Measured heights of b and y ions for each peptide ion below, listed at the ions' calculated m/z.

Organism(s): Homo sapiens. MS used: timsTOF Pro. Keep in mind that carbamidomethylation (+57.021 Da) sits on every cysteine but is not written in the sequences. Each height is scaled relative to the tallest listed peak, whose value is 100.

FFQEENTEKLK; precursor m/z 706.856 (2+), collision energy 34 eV
388.292 62 y3
423.203 100 b3
517.334 10 y4
552.245 33 b4
618.382 9 y5
732.425 66 y6
861.468 8 y7
990.510 45 y8
1025.421 22 b8
1118.569 29 y9
1153.516 9 b9
1265.637 20 y10
1266.600 10 b10

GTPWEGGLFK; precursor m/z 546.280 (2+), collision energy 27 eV
521.308 10 y5
571.251 42 b5
650.351 100 y6
836.430 45 y7
933.483 41 y8

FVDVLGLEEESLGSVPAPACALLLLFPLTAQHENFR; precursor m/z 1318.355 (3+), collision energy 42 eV
574.324 14 b5
631.345 13 b6
680.344 30 y11^2+
736.886 42 y12^2+
744.429 14 b7
793.428 57 y13^2+
849.970 32 y14^2+
1002.514 31 b9
1022.046 16 y17^2+
1106.091 22 y19^2+
1131.557 6 b10
1190.136 100 y21^2+
1212.612 34 y10
1218.589 21 b11
1239.670 27 y22^2+
1283.186 12 y23^2+
1311.697 26 y24^2+
1331.673 12 b12
1359.680 14 y11
1368.239 17 y25^2+
1388.694 13 b13
1411.755 6 y26^2+
1475.726 23 b14
1574.795 12 b15
1605.319 27 y29^2+

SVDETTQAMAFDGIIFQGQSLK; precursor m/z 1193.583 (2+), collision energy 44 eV
347.229 78 y3
431.177 25 b4
532.225 65 b5
532.309 58 y5
633.273 56 b6
660.367 93 y6
761.331 92 b7
807.436 100 y7
832.368 78 b8
920.520 36 y8
963.409 99 b9
1033.604 31 y9
1034.446 12 b10
1090.625 78 y10
1181.514 88 b11
1205.652 38 y11
1296.541 47 b12
1352.721 43 y12
1353.563 31 b13
1423.758 12 y13
1466.647 15 b14
1554.798 12 y14
1579.731 36 b15
1625.836 15 y15

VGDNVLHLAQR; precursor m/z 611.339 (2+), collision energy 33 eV
272.124 70 b3
374.215 83 y3
386.167 20 b4
485.235 92 b5
487.299 61 y4
598.320 34 b6
624.358 74 y5
735.378 9 b7
737.442 100 y6
836.510 13 y7
848.462 36 b8
950.553 25 y8
1047.558 52 b10
1065.580 39 y9
1122.601 29 y10

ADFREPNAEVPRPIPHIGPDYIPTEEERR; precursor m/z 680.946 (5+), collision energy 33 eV
331.220 29 y2
451.212 37 b8^2+
458.728 55 y7^2+
460.263 60 y3
515.270 43 y8^2+
515.733 85 b9^2+
565.267 50 b10^2+
589.305 16 y4
596.801 58 y9^2+
619.283 24 b5
654.315 45 y10^2+
691.844 33 b12^2+
702.841 39 y11^2+
718.348 35 y5
731.352 69 y12^2+
740.371 25 b13^2+
787.894 81 y13^2+
796.913 100 b14^2+
819.396 24 y6
845.439 52 b15^2+
904.950 48 y15^2+
913.968 19 b16^2+
916.448 6 y7
1030.459 26 b9
1129.527 33 b10
1243.135 37 b22^2+
1307.623 26 y10

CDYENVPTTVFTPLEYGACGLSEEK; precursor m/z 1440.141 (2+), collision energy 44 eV
682.214 25 b5
781.282 100 b6
1113.488 24 y10
1355.615 32 y12
1427.615 11 b12
1452.667 38 y13
1637.752 13 b14

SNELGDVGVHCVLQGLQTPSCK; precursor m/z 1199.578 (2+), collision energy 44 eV
491.228 18 y4
592.276 47 y5
890.440 59 y8
1008.474 49 b10
1018.499 100 y9
1390.682 35 y12

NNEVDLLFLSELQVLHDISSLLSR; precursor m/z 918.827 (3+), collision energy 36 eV
229.093 42 b2
358.136 63 b3
457.204 66 b4
514.280 30 y9^2+
572.231 31 b5
620.356 29 y11^2+
685.315 21 b6
798.399 35 b7
848.965 56 y15^2+
890.494 59 y8
979.041 50 y17^2+
1027.553 41 y9
1035.583 45 y18^2+
1092.125 100 y19^2+
1145.584 12 b10
1149.639 47 y20^2+
1199.173 28 y21^2+
1263.694 52 y22^2+
1274.626 13 b11
1480.848 30 y13

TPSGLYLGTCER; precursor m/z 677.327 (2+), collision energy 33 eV
286.140 77 b3
456.245 51 b5
464.192 7 y3
565.240 62 y4
619.309 100 b6
622.261 66 y5
732.393 15 b7
735.345 72 y6
890.462 15 b9
898.409 60 y7
1011.493 52 y8
1068.514 61 y9
1155.546 20 y10
1179.535 9 b11

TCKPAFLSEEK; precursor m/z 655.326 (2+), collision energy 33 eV
262.086 98 b2
276.155 33 y2
487.233 41 b4
818.423 53 b7
823.420 100 y7
905.455 19 b8
920.472 98 y8
1048.567 69 y9

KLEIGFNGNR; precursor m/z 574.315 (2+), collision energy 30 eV
242.186 30 b2
371.229 68 b3
460.226 100 y4
484.313 57 b4
607.295 54 y5
664.316 59 y6
777.400 100 y7
906.443 60 y8
1019.527 28 y9

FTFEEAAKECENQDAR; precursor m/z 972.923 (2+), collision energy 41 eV
525.234 60 b4
603.284 25 y5
654.277 12 b5
725.314 71 b6
732.327 26 y6
796.351 67 b7
892.358 15 y7
924.446 46 b8
1021.400 29 y8
1149.495 32 y9
1220.532 100 y10
1291.570 62 y11
1456.605 29 b12
1549.655 44 y13
1699.690 83 b14

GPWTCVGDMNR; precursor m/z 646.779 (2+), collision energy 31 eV
341.161 94 b3
420.202 38 y3
442.208 58 b4
535.229 79 y4
592.251 87 y5
602.239 30 b5
691.319 99 y6
701.308 60 b6
851.350 100 y7
952.398 80 y8
1138.477 68 y9